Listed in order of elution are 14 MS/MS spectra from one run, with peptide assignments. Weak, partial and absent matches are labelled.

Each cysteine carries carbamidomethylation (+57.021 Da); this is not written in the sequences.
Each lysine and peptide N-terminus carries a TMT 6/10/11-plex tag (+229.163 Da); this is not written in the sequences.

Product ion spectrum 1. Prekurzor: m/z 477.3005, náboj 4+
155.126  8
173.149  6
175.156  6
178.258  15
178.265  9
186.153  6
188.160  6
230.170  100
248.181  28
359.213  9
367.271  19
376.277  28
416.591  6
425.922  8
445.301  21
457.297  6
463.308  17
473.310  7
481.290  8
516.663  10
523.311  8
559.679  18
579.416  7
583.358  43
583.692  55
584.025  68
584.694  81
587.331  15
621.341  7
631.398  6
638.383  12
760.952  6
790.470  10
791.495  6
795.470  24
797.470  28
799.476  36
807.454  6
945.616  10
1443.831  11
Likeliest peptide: ESSAKPDKK - fairly confident, 90%
Ions assigned:
230.170 whole tag
359.213 b1
367.271 y2^2+
376.277 y1
473.310 y4^2+
481.290 b5^2+
516.663 y8^3+
587.331 b7^2+
945.616 y4

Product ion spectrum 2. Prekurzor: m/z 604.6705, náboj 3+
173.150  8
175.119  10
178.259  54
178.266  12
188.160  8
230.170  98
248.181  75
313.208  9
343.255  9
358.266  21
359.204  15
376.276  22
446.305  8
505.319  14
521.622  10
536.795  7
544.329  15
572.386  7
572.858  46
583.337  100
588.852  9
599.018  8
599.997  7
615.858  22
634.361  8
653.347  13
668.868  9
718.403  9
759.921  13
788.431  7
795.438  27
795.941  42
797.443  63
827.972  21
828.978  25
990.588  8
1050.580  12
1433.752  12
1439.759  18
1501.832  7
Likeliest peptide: M(+15.99)VCANKEEK - fairly confident, 90%
Ions assigned:
230.170 whole tag
358.266 y1-18
376.276 y1
505.319 y2
544.329 y5-18^2+
583.337 precursor-64^3+
588.852 y6^2+
634.361 y3
668.868 y7^2+
718.403 y8^2+

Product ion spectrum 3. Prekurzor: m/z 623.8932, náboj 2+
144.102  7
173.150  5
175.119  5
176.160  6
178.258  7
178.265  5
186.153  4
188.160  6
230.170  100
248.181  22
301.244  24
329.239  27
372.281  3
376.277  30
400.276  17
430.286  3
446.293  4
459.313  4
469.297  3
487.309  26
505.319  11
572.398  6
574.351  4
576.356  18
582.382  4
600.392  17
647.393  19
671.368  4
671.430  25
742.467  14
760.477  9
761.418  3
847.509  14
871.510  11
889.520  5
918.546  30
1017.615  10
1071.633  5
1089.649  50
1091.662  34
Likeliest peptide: VASLAAEK - confident, 99%
Ions assigned:
230.170 whole tag
301.244 a1
329.239 b1
372.281 a2
376.277 y1
400.276 b2
459.313 a3
469.297 b3-18
487.309 b3
505.319 y2
572.398 a4
576.356 y3
582.382 b4-18
600.392 b4
647.393 y4
671.430 b5
742.467 b6
760.477 y5
847.509 y6
871.510 b7
918.546 y7

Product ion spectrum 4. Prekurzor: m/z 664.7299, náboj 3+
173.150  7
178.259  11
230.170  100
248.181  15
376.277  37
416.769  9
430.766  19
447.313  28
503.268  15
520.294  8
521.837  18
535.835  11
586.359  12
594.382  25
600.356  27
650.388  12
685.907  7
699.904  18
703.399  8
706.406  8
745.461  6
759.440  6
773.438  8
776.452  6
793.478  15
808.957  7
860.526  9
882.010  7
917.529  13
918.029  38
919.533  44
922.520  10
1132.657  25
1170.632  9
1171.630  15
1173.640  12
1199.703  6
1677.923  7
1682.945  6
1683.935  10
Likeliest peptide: GSEKPLEQAFAK - confident, 99%
Ions assigned:
230.170 whole tag
376.277 y1
430.766 b4^2+
447.313 y2
503.268 b3
535.835 b6^2+
594.382 y3
600.356 b7^2+
699.904 b9^2+
745.461 y9^2+
773.438 b10^2+
776.452 y5-17
793.478 y5
808.957 b11^2+
860.526 b4
922.520 y6
1132.657 y8
1199.703 b7

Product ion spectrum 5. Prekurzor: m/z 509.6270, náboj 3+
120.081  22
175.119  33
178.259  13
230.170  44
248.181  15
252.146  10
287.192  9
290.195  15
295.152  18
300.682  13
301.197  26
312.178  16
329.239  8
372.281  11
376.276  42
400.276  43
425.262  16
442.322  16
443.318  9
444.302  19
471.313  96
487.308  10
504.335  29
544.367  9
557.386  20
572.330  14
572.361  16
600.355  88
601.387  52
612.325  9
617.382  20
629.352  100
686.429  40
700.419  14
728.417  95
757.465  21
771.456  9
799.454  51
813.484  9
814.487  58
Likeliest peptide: GLAEQAVGFIHR - confident, 99%
Ions assigned:
120.081 F immonium
175.119 y1
230.170 whole tag
287.192 b1
295.152 y2-17
312.178 y2
372.281 a2
400.276 b2
425.262 y3
443.318 a3
471.313 b3
572.330 y4
572.361 a4
600.355 b4
612.325 y5-17
629.352 y5
700.419 a5
728.417 b5
771.456 a6
799.454 b6
Probably co-isolated: TLIEAGLPQK, 3+, precursor 509.99. Ions: y1 376.276, b2 444.302, y2 504.335, b3 557.386, y3 601.387, b4 686.429, b5 757.465, b6 814.487

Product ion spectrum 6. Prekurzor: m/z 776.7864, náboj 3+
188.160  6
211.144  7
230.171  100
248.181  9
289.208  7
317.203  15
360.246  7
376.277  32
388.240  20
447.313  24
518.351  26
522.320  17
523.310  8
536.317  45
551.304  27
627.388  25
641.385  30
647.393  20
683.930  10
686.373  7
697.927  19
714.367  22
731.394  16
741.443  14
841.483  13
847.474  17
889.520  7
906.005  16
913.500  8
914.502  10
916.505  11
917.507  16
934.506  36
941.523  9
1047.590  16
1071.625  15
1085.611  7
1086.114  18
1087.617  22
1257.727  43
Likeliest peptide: SAYYKPLLSAEEAAK - confident, 99%
Ions assigned:
211.144 PL internal
230.171 whole tag
289.208 a1
317.203 b1
360.246 a2
376.277 y1
388.240 b2
447.313 y2
518.351 y3
523.310 a3
536.317 b5^2+
551.304 b3
641.385 b7^2+
647.393 y4
686.373 a4
697.927 b8^2+
714.367 b4
741.443 b9^2+
841.483 b11^2+
847.474 y6
889.520 y12^2+
906.005 b12^2+
934.506 y7
941.523 b13^2+
1047.590 y8
1071.625 b5
1257.727 y10

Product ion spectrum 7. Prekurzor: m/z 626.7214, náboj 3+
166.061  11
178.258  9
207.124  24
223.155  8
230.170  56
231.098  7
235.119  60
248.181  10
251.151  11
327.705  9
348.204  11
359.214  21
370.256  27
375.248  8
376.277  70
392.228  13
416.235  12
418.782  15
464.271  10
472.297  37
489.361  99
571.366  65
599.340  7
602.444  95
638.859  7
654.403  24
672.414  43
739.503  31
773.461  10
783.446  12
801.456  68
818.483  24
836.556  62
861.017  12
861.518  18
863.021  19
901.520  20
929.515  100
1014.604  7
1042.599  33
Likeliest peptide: ELVTEQLPHLLK - confident, 99%
Ions assigned:
207.124 PH-28 internal
223.155 HL-28 internal
230.170 whole tag
231.098 TE internal
235.119 PH internal
251.151 HL internal
348.204 LPH internal
359.214 b1
370.256 y4^2+
376.277 y1
418.782 y5^2+
472.297 b2
489.361 y2
571.366 b3
602.444 y3
638.859 b9^2+
654.403 y9^2+
672.414 b4
739.503 y4
773.461 a5
783.446 b5-18
801.456 b5
836.556 y5
901.520 a6
929.515 b6
1014.604 a7
1042.599 b7

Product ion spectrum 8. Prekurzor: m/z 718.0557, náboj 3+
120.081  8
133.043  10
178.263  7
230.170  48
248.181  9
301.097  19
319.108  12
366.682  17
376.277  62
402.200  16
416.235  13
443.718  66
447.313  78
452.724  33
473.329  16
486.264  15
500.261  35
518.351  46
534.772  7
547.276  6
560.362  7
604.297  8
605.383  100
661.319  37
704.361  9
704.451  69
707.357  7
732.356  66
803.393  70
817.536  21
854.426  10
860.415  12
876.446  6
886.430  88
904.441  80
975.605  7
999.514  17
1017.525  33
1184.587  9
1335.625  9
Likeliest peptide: ADMGGAATICSAIVSAAK - confident, 99%
Ions assigned:
133.043 C(cam) immonium
230.170 whole tag
301.097 CSA-18 internal
319.108 CSA internal
376.277 y1
416.235 b2
447.313 y2
518.351 y3
547.276 b3
604.297 b4
605.383 y4
661.319 b5
704.361 a6
704.451 y5
732.356 b6
803.393 b7
817.536 y6
876.446 a8
886.430 b8-18
904.441 b8
975.605 y8
999.514 b9-18
1017.525 b9
1335.625 b12

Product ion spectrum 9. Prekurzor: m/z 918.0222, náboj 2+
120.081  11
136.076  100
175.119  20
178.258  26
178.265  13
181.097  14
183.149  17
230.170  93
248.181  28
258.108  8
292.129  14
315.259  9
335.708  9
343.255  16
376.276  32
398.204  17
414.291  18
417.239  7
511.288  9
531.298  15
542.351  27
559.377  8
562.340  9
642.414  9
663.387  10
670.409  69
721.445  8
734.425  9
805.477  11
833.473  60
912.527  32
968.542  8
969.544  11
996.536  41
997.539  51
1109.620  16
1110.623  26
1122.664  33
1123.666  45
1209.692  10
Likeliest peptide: VSDIEPIMPFTK - tentative, 60%; else TFGLNSYLRLHQR isolated at M+1 - doubtful, 5%
Ions assigned (first sequence):
120.081 F immonium
230.170 whole tag
376.276 y1
531.298 b3
721.445 y4
Probably co-isolated: LAQQYYLVYQEPIPTAQLVQR, 3+, precursor 917.51. Ions: y1 175.119, b2 414.291, b3 542.351, b4 670.409, b5 833.473, y8 912.527, b6 996.536, b7 1109.620, y10 1122.664

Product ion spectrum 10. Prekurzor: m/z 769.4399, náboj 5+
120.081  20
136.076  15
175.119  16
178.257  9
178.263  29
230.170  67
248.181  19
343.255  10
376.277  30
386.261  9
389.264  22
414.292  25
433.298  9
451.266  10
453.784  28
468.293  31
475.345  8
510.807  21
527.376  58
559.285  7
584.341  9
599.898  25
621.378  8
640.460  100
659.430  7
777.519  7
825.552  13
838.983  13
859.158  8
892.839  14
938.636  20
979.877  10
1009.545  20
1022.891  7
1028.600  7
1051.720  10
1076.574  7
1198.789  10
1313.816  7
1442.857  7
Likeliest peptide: IAILHENFTTVKPEDAYEDFIIKPPVR - confident, 99%
Ions assigned:
120.081 F immonium
136.076 Y immonium
175.119 y1
230.170 whole tag
343.255 b1
389.264 b5^2+
414.292 b2
451.266 y4-17
453.784 b6^2+
468.293 y4
510.807 b7^2+
527.376 b3
584.341 b8^2+
599.898 y8^2+
640.460 b4
659.430 TTVK internal
777.519 b5
825.552 y5
838.983 y12^2+
859.158 y18^3+
892.839 y19^3+
938.636 y6
979.877 y21^3+
1009.545 y15^2+
1022.891 y22^3+
1051.720 y7
1198.789 y8
1313.816 y9
1442.857 y10

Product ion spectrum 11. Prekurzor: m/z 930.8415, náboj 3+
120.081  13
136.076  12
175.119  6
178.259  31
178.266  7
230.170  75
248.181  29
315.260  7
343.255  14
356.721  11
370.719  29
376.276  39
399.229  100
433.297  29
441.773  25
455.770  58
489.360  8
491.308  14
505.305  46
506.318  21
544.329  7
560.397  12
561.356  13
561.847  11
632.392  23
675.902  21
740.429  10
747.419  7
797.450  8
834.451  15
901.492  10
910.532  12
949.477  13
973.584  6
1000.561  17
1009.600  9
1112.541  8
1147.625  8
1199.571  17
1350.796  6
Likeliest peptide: IYPHGLVLLDLQSYDSDAQGK - confident, 99%
Ions assigned:
136.076 Y immonium
230.170 whole tag
315.260 a1
343.255 b1
370.719 b4^2+
376.276 y1
399.229 b5^2+
433.297 y2
455.770 b6^2+
505.305 b7^2+
506.318 b2
544.329 y3-17
561.356 y3
561.847 b8^2+
632.392 y4
675.902 b10^2+
740.429 b4
747.419 y5
797.450 b5
834.451 y6
910.532 b6
949.477 y7
1009.600 b7
1112.541 y8
1199.571 y9
1350.796 b10
Probably co-isolated: IGQGASGTVFTATDVALGQEVAIK, 3+, precursor 931.19. Ions: y2 489.360, y3 560.397, b8 901.492, y7 973.584, b9 1000.561, b10 1147.625

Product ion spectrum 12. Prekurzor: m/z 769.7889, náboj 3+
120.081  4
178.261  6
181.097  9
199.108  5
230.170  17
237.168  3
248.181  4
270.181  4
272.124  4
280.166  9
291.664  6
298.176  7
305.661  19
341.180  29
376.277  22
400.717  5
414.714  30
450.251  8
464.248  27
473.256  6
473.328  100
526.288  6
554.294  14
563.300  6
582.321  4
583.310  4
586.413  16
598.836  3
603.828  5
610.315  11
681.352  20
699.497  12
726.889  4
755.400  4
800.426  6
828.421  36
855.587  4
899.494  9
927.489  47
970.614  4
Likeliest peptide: ENHAFVPTVLDGVLLPK - confident, 99%
Ions assigned:
120.081 F immonium
181.097 PT-18 internal
199.108 PT internal
230.170 whole tag
237.168 y2^2+
270.181 GVL internal
272.124 DGV internal
280.166 VPT-18 internal
298.176 VPT internal
305.661 b3^2+
341.180 b4^2+
376.277 y1
414.714 b5^2+
464.248 b6^2+
473.256 b2
473.328 y2
526.288 PTVLD internal
554.294 b8-18^2+
563.300 b8^2+
582.321 a3
583.310 PTVLDG internal
586.413 y3
603.828 b9-18^2+
610.315 b3
681.352 b4
699.497 y4
726.889 b11^2+
755.400 b12^2+
800.426 a5
828.421 b5
855.587 y6
899.494 a6
927.489 b6
970.614 y7

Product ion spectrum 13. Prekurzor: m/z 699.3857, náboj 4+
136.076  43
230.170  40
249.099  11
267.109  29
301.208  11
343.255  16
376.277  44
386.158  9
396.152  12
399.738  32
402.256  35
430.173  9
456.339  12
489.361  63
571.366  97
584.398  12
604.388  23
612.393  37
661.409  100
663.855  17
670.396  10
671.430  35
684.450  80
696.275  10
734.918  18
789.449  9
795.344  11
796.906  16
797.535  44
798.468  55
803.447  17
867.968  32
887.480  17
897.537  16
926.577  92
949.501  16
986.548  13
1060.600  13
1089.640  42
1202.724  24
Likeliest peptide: ILDILEYIHEHEYVHGDIK - confident, 99%
Ions assigned:
136.076 Y immonium
230.170 whole tag
249.099 HE-18 internal
267.109 HE internal
343.255 b1
376.277 y1
396.152 EHE internal
399.738 y5^2+
430.173 HEY internal
456.339 b2
489.361 y2
571.366 b3
604.388 y3
661.409 y4
663.855 y9^2+
670.396 b9^2+
684.450 b4
734.918 b10^2+
796.906 y11^2+
797.535 b5
798.468 y5
803.447 b11^2+
867.968 b12^2+
897.537 y6
926.577 b6
949.501 b13^2+
1060.600 y7
1089.640 b7
1202.724 b8

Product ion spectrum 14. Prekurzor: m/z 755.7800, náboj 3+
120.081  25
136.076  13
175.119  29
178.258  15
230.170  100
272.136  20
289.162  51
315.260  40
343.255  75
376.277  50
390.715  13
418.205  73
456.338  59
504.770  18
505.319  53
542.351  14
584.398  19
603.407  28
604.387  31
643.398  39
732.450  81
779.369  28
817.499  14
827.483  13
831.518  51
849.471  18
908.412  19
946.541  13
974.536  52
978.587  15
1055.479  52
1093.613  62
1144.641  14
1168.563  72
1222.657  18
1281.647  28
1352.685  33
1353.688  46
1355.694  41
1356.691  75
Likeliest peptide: QALTPPGLQEAINDLVK - fairly confident, 90%
Ions assigned:
230.170 whole tag
376.277 y1
542.351 b3
643.398 b4
817.499 y5
Probably co-isolated: LLFEVFDENR, 2+, precursor 755.91. Ions: y1 175.119, y2 289.162, y3 418.205, b2 456.338, b3 603.407, b4 732.450, y6 779.369, b5 831.518, y7 908.412, b6 978.587, y8 1055.479, b7 1093.613, y9 1168.563, b8 1222.657

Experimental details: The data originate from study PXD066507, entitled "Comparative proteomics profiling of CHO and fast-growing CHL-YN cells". Species sampled: Cricetulus griseus. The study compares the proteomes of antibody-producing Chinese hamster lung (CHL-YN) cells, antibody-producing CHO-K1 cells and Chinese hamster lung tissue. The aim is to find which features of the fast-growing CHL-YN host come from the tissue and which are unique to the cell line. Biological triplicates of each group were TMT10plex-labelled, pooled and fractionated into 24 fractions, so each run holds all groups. RIPA lysis, DTT/iodoacetamide, SP3 cleanup, on-bead trypsin digestion, TMT10plex labelling, pooling, basic reversed-phase fractionation into 24 fractions; nanoLC C18 90 min gradient, Orbitrap Fusion Lumos, data-dependent top-15 HCD MS2. Recorded for this sample: tmt channels: CHO-K1-IgG cells, CHL-YN-IgG cells, lung tissue (triplicates); fraction: 12. Proteins were cut into peptides with trypsin. MS/MS on Orbitrap Fusion Lumos, fragmentation by HCD.